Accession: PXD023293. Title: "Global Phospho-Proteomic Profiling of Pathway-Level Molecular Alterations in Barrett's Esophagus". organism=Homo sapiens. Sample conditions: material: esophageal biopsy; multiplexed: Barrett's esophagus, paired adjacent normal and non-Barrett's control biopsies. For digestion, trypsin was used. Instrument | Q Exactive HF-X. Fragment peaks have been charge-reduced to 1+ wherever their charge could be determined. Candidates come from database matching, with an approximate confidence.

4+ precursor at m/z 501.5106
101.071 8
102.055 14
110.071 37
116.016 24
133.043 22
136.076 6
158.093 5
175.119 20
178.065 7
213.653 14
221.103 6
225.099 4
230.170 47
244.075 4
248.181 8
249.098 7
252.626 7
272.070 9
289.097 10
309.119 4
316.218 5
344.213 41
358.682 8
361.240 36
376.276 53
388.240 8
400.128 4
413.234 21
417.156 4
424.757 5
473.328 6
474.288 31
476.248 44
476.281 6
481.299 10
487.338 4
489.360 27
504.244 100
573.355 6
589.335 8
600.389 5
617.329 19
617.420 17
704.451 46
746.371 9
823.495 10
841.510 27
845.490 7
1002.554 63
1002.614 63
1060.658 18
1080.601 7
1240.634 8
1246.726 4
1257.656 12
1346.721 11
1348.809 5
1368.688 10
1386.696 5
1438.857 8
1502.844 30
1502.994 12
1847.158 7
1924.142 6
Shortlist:
#1 [+229.1629]-NC[+57.0215]LEC[+57.0215]QQHSQLK[+229.1629] (confidence 0.99)
Modifications: a TMT 6/10/11-plex tag on the N-terminus, carbamidomethylation on C2, carbamidomethylation on C5 and a TMT 6/10/11-plex tag on K12 | Chemical formula: C77[13C]8H141N23[15N]2O26S2 | Monoisotopic mass: 2002.0130 Da | Precursor error: +0.1 ppm | Intensity explained: 55% | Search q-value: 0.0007 | From protein: Lipopolysaccharide-responsive and beige-like anchor protein (LRBA, P50851) | Location: 1454-1465 | Species: Homo sapiens | Observed mass: 2002.013 Da
Peak labels:
101.071 8 Imm-Q
102.055 14 Imm-E
110.071 37 Imm-H
116.016 24 ?
133.043 22 Imm-C(cam)
136.076 6 ?
158.093 5 ?
175.119 20 ?
178.065 7 ?
213.653 14 ?
221.103 6 ?
225.099 4 internal HS
230.170 47 intact tag
244.075 4 ?
248.181 8 ?
249.098 7 ?
252.626 7 ?
272.070 9 ?
289.097 10 internal C[+57.0215]Q
309.119 4 ?
316.218 5 a1
344.213 41 b1
358.682 8 ?
361.240 36 ?
376.276 53 y1
388.240 8 ?
400.128 4 ?
413.234 21 ?
417.156 4 internal C[+57.0215]QQ
424.757 5 ?
473.328 6 ?
474.288 31 ?
476.248 44 a2
476.281 6 y6-H2O++
481.299 10 ?
487.338 4 ?
489.360 27 y2
504.244 100 b2
573.355 6 ?
589.335 8 a3
600.389 5 y3-NH3
617.329 19 b3
617.420 17 y3
704.451 46 y4
746.371 9 b4
823.495 10 y5-H2O
841.510 27 y5
845.490 7 ?
1002.554 63 ?
1002.614 63 ?
1060.658 18 ?
1080.601 7 y7-NH3
1240.634 8 y8-NH3
1246.726 4 ?
1257.656 12 y8
1346.721 11 ?
1348.809 5 ?
1368.688 10 y9-H2O
1386.696 5 y9
1438.857 8 ?
1502.844 30 ?
1502.994 12 ?
1847.158 7 ?
1924.142 6 ?